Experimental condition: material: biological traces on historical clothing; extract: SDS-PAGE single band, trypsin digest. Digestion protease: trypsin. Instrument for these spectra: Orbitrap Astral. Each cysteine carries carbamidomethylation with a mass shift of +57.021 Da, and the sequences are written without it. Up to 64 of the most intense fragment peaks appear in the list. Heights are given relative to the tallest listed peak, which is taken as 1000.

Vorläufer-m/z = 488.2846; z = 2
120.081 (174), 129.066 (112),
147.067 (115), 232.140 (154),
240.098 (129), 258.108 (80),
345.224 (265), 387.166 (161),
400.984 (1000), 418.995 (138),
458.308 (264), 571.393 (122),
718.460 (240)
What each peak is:
m/z 232.140: y2 +GR
m/z 345.224: y3 +L
m/z 458.308: y4 +L
m/z 571.393: y5 +L
m/z 718.460: y6 +F
m/z 258.108: b2 +EQ
m/z 240.098: b2-H2O
m/z 387.166: b3-H2O
m/z 120.081: imm. F
Best hit: EQFLLLGR
Confidence in the match: 0.99
Formula: C45H74N12O12
Calculated mass: 974.5549 Da
Precursor error: -0.3 ppm
Explained intensity: 54%
Cleavages seen: 5 of 7
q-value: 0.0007
Observed mass: 974.555 Da
Order not shown by the fragments: E1-Q2, G7-R8